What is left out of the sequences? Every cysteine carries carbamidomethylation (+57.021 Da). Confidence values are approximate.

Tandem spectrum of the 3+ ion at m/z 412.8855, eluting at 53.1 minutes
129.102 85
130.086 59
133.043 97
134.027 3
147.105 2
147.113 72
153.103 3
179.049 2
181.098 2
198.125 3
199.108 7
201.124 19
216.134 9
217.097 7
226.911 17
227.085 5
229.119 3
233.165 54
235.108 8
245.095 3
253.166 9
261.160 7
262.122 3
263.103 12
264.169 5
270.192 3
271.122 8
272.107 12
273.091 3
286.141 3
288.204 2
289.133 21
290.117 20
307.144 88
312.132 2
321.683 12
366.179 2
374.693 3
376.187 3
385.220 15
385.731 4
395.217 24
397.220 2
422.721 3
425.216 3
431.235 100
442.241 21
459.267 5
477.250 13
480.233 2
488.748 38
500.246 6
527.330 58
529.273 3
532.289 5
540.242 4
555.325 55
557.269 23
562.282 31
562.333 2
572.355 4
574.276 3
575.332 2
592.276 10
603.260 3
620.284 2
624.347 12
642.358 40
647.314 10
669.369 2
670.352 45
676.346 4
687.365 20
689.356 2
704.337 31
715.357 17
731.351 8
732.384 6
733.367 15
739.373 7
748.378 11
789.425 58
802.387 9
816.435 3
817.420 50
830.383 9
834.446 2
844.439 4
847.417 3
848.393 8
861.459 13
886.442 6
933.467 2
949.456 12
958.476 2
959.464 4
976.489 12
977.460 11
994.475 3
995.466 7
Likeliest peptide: LFDIRDGICK - 0.99
Elemental formula: C54H89N15O16S | Theoretical neutral mass: 1235.6332 Da | Precursor error: +1.2 ppm | Share of listed intensity explained: 59% | Protein: Guanine nucleotide-binding protein subunit beta (Q6TQF6) | Protein positions: 211-220 | Precursor neutral mass: 1235.635 Da | Residues the ladder does not order: none
Ions assigned: 431.235 -> y7++, 133.043 -> imm. C(cam), 307.144 -> y2+, 129.102 -> y1-H2O+, 147.113 -> y1+, 130.086 -> y1-NH3+, 789.425 -> a7+, 233.165 -> a2+, 817.420 -> b7+, 488.748 -> y8++, 562.282 -> y9++, 442.241 -> internal IRDG, 289.133 -> y2-H2O+, 290.117 -> y2-NH3+, 385.220 -> internal DIR, 861.459 -> y7+, 477.250 -> y4+, 976.489 -> y8+, 748.378 -> y6+, 592.276 -> y5+, 731.351 -> y6-NH3+, 261.160 -> b2+, 500.246 -> internal DIRD, 532.289 -> internal FDIR, 959.464 -> y8-NH3+, 844.439 -> y7-NH3+, 422.721 -> y7-NH3++, 376.187 -> b3+, 286.141 -> internal DGI, 374.693 -> y6++, 958.476 -> y8-H2O+, 480.233 -> y8-NH3++, 366.179 -> y6-NH3++

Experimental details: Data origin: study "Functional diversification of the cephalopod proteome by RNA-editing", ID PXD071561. The sample material stems from Doryteuthis pealeii. The digestion used trypsin. Instrument and fragmentation method: Orbitrap Exploris 480, HCD.